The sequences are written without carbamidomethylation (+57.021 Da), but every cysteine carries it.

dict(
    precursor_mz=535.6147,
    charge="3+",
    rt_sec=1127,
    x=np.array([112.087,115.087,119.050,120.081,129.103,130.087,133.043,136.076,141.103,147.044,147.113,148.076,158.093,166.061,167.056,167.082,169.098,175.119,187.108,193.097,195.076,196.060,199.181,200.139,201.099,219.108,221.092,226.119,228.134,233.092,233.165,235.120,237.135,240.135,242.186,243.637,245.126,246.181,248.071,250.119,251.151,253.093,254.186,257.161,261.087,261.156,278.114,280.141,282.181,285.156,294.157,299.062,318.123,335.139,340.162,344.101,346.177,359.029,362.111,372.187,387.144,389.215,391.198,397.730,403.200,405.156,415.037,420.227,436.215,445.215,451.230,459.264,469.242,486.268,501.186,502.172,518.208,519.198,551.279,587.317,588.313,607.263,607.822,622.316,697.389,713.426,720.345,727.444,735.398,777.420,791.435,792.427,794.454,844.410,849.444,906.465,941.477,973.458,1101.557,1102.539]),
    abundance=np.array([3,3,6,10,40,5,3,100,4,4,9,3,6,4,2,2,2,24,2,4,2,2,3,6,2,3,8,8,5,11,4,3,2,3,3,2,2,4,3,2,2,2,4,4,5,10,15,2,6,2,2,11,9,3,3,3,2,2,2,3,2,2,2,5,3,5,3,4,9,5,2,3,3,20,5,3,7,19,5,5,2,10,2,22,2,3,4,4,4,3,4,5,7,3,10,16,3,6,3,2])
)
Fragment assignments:
147.113	y(1) +K
261.156	y(2) +N
389.215	y(3) +Q
486.268	y(4) +P
243.637	y(4)++
587.317	y(5) +T
294.157	y(5)++
844.410	y(7) +EQ
973.458	y(8) +E
1101.557	y(9) +K
551.279	y(9)++
607.822	y(10)++ +L
278.114	b(2) +YN
391.198	b(3) +L
129.103	y(1)-H2O
130.087	y(1)-NH3
372.187	y(3)-NH3
469.242	y(4)-NH3
285.156	y(5)-H2O++
261.087	b(2)-NH3
1102.539	b(9)-NH3
250.119	a(2)
340.162	int(PQN)
136.076	immonium Y
Peptide call: YNLLKEEQTPQNK - firm
Elemental formula: C70H113N19O24
Monoisotopic mass: 1603.8206 Da
Precursor mass error: +1.0 ppm
Share of listed intensity explained: 40%
Source protein: L-lactate dehydrogenase A chain (LDHA, P00338)
Location: 10-22
Species: Homo sapiens
Measured neutral mass: 1603.822 Da

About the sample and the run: Sample origin: Homo sapiens. Fragmented by HCD.